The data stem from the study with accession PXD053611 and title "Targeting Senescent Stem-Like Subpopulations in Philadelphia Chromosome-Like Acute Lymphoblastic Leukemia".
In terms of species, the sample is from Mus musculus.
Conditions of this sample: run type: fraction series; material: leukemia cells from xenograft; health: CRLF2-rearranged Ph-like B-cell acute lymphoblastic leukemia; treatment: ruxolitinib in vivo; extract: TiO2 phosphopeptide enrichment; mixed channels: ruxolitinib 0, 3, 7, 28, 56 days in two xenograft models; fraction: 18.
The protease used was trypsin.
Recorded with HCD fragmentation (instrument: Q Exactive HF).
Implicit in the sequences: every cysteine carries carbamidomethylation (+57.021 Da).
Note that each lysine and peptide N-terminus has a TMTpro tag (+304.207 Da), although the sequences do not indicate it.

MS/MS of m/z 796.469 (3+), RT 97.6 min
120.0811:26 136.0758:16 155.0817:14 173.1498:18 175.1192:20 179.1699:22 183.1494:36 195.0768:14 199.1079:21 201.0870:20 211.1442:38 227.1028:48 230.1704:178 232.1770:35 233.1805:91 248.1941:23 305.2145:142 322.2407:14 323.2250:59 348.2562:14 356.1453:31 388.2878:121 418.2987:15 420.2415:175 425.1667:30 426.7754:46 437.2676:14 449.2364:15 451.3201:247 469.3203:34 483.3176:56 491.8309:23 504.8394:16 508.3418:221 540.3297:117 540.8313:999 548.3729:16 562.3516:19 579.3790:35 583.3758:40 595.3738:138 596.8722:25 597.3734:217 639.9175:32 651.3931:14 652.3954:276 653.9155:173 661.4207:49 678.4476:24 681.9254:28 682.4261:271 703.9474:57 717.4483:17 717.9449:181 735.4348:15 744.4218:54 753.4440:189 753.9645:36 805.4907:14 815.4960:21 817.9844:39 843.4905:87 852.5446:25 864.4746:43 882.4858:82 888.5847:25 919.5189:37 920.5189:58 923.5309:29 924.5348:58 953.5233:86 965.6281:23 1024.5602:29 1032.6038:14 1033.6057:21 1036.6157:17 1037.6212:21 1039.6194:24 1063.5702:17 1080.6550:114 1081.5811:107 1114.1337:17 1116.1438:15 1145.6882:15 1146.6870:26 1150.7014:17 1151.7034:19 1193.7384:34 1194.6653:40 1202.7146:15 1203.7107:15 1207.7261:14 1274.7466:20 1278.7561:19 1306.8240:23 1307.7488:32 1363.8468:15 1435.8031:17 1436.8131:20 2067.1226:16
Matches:
- DKLDILGAAETGSGK (confidence 99%)
Theoretical neutral mass: 2386.3889 Da; Bonds covered: 14 of 14; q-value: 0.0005; From protein: ATP-dependent RNA helicase DDX24 (Ddx24, Q9ESV0); Organism: Mus musculus; Precursor neutral mass: 2386.385 Da
What each peak is: 201.0870 AE internal, 305.2145 tag ion, 420.2415 b1, 426.7754 b2^2+, 451.3201 y1, 483.3176 b3^2+, 508.3418 y2, 540.8313 b4^2+, 595.3738 y3, 597.3734 b5^2+, 652.3954 y4, 653.9155 b6^2+, 661.4207 KLD internal, 682.4261 b7^2+, 717.9449 b8^2+, 735.4348 y5-H2O, 753.4440 y5, 817.9844 b10^2+, 852.5446 b2, 864.4746 y6-H2O, 882.4858 y6, 953.5233 y7, 965.6281 b3, 1024.5602 y8, 1063.5702 y9-H2O, 1080.6550 b4, 1081.5811 y9, 1193.7384 b5, 1194.6653 y10, 1306.8240 b6, 1307.7488 y11, 1363.8468 b7